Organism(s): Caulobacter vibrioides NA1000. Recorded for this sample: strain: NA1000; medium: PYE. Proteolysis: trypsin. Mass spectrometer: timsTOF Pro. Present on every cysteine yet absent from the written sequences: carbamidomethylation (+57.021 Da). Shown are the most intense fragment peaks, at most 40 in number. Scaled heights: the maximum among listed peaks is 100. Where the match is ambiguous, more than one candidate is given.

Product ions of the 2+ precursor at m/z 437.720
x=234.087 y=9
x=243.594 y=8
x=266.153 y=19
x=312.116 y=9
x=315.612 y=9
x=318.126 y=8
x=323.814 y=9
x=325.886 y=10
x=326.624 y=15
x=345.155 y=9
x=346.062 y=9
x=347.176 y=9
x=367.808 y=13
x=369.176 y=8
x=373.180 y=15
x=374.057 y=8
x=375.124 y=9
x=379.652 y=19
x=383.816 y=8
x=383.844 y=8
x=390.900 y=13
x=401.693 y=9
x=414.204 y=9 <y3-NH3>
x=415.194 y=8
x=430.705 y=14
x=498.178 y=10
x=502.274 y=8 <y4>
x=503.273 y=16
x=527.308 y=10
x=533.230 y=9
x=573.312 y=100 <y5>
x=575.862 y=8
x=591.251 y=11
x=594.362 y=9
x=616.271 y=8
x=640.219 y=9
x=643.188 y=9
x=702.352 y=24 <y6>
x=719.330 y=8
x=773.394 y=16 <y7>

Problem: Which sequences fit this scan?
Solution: TAEAAQQR
Conf.: 98%